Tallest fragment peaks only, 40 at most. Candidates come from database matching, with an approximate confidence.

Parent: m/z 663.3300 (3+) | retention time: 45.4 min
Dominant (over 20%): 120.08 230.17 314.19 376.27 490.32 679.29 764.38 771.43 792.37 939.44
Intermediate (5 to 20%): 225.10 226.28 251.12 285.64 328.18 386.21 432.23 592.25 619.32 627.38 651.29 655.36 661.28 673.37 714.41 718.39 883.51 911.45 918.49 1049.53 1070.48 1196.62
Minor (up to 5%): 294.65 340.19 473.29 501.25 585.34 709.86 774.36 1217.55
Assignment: [TMT6plex]-SDC[Carbamidomethyl]SLFMFGSHNK[TMT6plex]
How sure: high, 99%
Mods: a TMT 6/10/11-plex tag on the N-terminus, carbamidomethylation on C3 and a TMT 6/10/11-plex tag on K13; Precursor mass error: -0.8 ppm; Cleavages seen: 10 of 12; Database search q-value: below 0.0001; From protein: Ribosome production factor 2 homolog (RPF2, Q9H7B2); Location: 85-97; Residues the ladder does not order: S1-D2, C3-S4
Fragment annotation: F immonium at 120.08, int SH at 225.10, tag ion at 230.17, y3++ at 314.19, y1+ at 376.27, b2+ at 432.23, y2-NH3+ at 473.29, y2+ at 490.32, y3+ at 627.38, a4+ at 651.29, b4-H2O+ at 661.28, b4+ at 679.29, y4+ at 714.41, a5+ at 764.38, y5+ at 771.43, b5-H2O+ at 774.36, b5+ at 792.37, a6+ at 911.45, y6+ at 918.49, b6+ at 939.44, y7+ at 1049.53, b7+ at 1070.48, b8+ at 1217.55

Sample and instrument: organism=Homo sapiens. Sample details: strain: SaOS-2; material: osteosarcoma cells; tmt mix: MST4 overexpression and empty vector control, three replicates each. Digestion of the proteins employed trypsin. Which instrument and fragmentation? Orbitrap Fusion and HCD.